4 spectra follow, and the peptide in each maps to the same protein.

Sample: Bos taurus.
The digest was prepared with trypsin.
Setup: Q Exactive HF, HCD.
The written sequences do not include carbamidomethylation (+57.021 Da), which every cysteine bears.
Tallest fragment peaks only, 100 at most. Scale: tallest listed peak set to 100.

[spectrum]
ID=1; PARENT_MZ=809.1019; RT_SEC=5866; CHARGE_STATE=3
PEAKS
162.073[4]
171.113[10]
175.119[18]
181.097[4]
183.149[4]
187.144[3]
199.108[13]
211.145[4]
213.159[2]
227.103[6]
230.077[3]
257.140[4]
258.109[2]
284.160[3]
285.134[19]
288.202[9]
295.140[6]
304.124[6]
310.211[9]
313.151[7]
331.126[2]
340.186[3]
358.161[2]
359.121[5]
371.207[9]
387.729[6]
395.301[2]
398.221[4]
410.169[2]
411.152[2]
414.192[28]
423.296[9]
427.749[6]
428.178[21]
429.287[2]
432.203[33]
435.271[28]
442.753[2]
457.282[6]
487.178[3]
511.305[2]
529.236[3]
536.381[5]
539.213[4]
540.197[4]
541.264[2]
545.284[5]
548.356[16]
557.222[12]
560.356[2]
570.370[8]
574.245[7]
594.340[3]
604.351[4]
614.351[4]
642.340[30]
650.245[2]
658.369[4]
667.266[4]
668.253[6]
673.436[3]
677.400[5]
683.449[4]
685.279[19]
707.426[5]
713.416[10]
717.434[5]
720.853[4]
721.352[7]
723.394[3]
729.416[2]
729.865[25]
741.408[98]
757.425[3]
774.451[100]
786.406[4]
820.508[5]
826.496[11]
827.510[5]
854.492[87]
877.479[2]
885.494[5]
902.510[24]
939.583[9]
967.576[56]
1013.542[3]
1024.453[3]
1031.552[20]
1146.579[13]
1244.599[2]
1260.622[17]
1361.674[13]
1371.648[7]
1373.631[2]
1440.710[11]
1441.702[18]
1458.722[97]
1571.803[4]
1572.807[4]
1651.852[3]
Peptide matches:
1) HFFPIVIIPTNDEQPEIFIR, 99%
Fragment assignments: 171.113 internal PT-CO, 175.119 y1, 181.097 internal PT-H2O, 183.149 internal PI-CO, 199.108 internal PT, 211.145 internal PI, 213.159 internal IV, 227.103 internal PE, 230.077 internal ND, 257.140 a2, 258.109 internal EQ, 285.134 b2, 288.202 y2, 295.140 internal PTN-H2O, 310.211 internal PIV, 313.151 internal PTN, 331.126 internal TND, 340.186 internal PEI, 359.121 internal NDE, 371.207 b6 2+, 387.729 y6 2+, 414.192 b3-H2O, 423.296 internal PIVI, 427.749 b7 2+, 428.178 internal PTND, 432.203 b3, 435.271 y3, 442.753 y7-H2O 2+, 457.282 internal FPIV, 487.178 internal NDEQ, 536.381 internal PIVII, 548.356 y4, 557.222 internal PTNDE, 642.340 b5, 677.400 y5, 685.279 internal PTNDEQ, 713.416 a6, 720.853 y12-H2O 2+, 721.352 y12-NH3 2+, 723.394 b6-H2O, 729.865 y12 2+, 741.408 b6, 757.425 y6-NH3, 774.451 y6, 786.406 y13 2+, 826.496 a7, 854.492 b7, 902.510 y7, 939.583 a8, 967.576 b8, 1013.542 y8-H2O, 1031.552 y8, 1146.579 y9, 1260.622 y10, 1361.674 y11, 1440.710 y12-H2O, 1441.702 y12-NH3, 1458.722 y12, 1571.803 y13, 1572.807 y13 isotope, 1651.852 b14

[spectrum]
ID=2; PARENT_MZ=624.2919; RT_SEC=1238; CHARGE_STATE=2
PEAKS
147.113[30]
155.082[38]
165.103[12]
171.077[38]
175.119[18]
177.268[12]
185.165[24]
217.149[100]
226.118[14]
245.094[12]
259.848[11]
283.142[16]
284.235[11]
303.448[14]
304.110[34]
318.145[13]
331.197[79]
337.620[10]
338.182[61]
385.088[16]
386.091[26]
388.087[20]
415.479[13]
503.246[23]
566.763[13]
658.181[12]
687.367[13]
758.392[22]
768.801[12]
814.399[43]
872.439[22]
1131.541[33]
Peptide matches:
1) M(ox)PMNAALGDPSK, 90%
2) MPM(ox)NAALGDPSK, 10%
The peaks do not settle the modification site.
Fragment assignments for the leading candidate: 147.113 y1, 245.094 b2, 331.197 y3, 503.246 y5, 687.367 y7, 758.392 y8, 872.439 y9

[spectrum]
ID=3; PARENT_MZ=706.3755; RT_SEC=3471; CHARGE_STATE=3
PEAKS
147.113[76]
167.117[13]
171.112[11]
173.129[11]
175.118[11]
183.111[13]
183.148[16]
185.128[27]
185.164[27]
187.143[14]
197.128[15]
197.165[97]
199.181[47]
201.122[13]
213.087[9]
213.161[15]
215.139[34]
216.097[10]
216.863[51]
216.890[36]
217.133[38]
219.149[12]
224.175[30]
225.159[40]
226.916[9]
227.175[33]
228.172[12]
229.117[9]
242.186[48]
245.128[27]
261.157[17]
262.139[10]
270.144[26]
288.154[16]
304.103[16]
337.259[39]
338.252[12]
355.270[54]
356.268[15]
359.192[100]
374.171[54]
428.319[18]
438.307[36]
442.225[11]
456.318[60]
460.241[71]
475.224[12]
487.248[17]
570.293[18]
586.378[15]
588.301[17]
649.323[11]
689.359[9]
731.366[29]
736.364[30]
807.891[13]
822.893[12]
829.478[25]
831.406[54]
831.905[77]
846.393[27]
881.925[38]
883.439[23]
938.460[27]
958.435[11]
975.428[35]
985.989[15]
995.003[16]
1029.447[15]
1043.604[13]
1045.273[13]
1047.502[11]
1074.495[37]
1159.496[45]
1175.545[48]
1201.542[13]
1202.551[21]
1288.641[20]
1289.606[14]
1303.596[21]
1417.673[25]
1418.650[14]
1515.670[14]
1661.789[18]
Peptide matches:
1) KLITPFELTVEDRDTPDK, 99%
Fragment assignments: 147.113 y1, 173.129 internal TV-CO, 183.111 internal TV-H2O, 187.143 internal IT-CO, 197.128 internal IT-H2O, 199.181 internal LI-CO, 201.122 internal TV, 213.087 internal PD, 215.139 internal IT, 217.133 internal PF-CO, 224.175 b2-H2O, 225.159 b2-NH3, 227.175 internal LI, 229.117 internal VE, 242.186 b2, 245.128 internal PF, 262.139 y2, 337.259 b3-H2O, 355.270 b3, 359.192 y3, 374.171 internal PFE, 428.319 a4, 438.307 b4-H2O, 442.225 y4-H2O, 456.318 b4, 460.241 y4, 588.301 internal PFELT, 731.366 y6, 822.893 y14-NH3 2+, 829.478 b7, 831.406 y14 2+, 831.905 y14 2+ isotope, 846.393 y7, 881.925 y15 2+, 938.460 y16 2+, 975.428 y8, 985.989 b17 2+, 995.003 y17 2+, 1043.604 b9, 1074.495 y9, 1175.545 y10, 1288.641 y11, 1417.673 y12, 1661.789 y14

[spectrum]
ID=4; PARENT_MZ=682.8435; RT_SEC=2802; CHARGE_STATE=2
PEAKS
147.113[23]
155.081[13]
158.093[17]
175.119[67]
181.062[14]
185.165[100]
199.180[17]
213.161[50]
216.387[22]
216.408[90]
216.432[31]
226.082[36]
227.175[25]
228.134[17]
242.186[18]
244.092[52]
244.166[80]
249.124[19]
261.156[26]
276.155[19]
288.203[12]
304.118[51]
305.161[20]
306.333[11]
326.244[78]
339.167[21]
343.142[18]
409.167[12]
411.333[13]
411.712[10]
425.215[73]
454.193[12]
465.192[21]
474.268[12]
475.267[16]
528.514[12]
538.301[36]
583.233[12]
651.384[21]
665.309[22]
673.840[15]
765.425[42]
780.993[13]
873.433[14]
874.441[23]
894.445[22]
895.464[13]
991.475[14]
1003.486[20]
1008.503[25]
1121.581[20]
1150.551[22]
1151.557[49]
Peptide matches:
1) QDLNENLISYR, 99%
Fragment assignments: 158.093 y1-NH3, 175.119 y1, 226.082 b2-H2O, 244.092 b2, 339.167 b3-H2O, 425.215 y3, 454.193 b4-NH3, 538.301 y4, 583.233 b5-NH3, 651.384 y5, 673.840 precursor-H2O 2+, 765.425 y6, 991.475 y8-NH3, 1008.503 y8, 1121.581 y9

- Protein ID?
  FRAS1-related extracellular matrix protein 2 (FREM2, F1MFH3).